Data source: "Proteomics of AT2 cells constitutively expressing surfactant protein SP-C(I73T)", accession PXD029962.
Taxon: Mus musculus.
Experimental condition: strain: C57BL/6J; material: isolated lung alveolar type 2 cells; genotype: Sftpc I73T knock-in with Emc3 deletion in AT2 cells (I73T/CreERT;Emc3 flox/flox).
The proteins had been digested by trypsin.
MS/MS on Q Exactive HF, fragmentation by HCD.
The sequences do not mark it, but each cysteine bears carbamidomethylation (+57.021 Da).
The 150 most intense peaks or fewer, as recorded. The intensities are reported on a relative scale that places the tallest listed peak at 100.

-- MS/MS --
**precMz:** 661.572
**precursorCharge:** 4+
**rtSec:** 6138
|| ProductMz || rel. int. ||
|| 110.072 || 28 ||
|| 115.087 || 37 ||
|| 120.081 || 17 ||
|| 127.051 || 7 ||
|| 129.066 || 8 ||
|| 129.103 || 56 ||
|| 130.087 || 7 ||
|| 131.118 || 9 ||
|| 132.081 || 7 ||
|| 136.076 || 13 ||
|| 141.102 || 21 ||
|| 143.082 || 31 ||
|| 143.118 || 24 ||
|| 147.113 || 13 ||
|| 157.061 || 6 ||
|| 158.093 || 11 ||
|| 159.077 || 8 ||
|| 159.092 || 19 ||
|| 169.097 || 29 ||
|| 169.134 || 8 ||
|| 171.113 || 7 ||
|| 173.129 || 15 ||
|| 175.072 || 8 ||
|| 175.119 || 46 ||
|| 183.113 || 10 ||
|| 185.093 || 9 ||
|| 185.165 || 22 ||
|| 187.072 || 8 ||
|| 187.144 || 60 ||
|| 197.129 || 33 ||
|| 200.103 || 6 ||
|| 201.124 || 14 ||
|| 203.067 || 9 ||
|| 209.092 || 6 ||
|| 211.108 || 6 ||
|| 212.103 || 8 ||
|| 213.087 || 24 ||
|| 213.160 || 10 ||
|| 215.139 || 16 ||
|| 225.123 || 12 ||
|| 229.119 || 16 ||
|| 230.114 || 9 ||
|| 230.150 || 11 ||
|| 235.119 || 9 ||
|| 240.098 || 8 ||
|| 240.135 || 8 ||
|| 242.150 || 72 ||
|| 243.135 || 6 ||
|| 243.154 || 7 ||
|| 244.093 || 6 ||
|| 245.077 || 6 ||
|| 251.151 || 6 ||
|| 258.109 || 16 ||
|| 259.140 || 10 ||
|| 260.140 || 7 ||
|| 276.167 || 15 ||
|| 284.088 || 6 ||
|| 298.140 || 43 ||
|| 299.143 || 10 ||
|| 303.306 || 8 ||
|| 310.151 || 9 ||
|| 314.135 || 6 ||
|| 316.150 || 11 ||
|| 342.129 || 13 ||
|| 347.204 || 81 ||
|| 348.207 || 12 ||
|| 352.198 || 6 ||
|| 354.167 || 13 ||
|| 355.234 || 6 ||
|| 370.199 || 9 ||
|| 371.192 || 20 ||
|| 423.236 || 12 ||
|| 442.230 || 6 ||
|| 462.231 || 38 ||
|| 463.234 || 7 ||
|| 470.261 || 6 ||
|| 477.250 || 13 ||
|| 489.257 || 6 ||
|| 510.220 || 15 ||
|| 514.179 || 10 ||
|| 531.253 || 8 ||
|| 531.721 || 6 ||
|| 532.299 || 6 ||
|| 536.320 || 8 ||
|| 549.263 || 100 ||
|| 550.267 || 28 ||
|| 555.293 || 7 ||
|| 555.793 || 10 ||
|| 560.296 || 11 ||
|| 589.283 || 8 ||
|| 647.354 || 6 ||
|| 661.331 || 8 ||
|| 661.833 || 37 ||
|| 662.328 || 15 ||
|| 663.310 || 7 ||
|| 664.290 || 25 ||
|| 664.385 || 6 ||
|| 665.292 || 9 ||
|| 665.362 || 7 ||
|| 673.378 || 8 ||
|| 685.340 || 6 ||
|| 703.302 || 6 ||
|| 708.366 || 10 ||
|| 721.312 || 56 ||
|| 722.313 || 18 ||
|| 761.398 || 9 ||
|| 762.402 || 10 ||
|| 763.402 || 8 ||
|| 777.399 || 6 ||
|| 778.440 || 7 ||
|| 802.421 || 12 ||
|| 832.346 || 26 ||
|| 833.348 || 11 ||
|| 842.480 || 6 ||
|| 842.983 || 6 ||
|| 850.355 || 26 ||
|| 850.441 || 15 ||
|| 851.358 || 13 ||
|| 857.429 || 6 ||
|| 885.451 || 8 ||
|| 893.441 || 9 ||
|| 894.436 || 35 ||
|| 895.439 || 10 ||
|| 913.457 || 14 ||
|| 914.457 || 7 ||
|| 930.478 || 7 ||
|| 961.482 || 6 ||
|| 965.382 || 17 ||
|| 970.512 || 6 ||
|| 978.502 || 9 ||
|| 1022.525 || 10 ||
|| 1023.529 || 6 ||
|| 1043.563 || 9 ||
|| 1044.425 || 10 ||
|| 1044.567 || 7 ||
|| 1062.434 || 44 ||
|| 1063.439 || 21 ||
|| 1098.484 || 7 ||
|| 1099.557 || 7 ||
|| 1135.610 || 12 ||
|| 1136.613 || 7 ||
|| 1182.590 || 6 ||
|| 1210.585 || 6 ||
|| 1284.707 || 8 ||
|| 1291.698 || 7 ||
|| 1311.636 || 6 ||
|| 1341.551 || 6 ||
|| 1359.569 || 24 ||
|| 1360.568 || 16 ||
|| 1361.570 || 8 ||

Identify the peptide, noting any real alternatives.
AAVLQELATHLHPAEPDEGDSDATR
Posterior probability: 99%

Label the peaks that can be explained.
y5 549.26, y3 347.20, b3 242.15, y7 721.31, y1 175.12, y10 1062.43, int PAE 298.14, y4 462.23, a2 115.09, b2 143.08, int PA 169.10, y5+i 550.27, imm(H) 110.07, y8 850.36, y8-H2O 832.35, y6 664.29, int AV-CO 143.12, int PD 213.09, y13 1359.57, int VL-CO 185.17, int PA-CO 141.10, y10+i 1063.44, int LQE 371.19, y7+i 722.31, y9 965.38, int EL-CO 215.14, y13+i 1360.57, int QE 258.11, y2 276.17, int PAEPD 510.22, int EPD 342.13, y8+i 851.36, y3+i 348.21, int LATH 423.24, int EL-H2O 225.12, y1-NH3 158.09, y8-H2O+i 833.35, int PDEGD 514.18, y2-NH3 259.14, int VL 213.16, int PAE+i 299.14, y10-H2O 1044.43, int QE-CO 230.11, int HP 235.12, int PD-CO 185.09, int DS 203.07, y6+i 665.29, int ATH 310.15, b12 1284.71, int EG 187.07, int QE-H2O 240.10, int DS-CO 175.07, int EG-CO 159.08, y5-H2O 531.25, y13+2i 1361.57, b8-H2O 778.44, int AV 171.11, y4+i 463.23, b3+i 243.15, int THLH 489.26, y7-H2O 703.30, y10²⁺ 531.72, int EL 243.14, int DE 245.08, int THL 352.20, int VLQE 470.26, int QELA 442.23, y13-H2O 1341.55, b4 355.23, int HL 251.15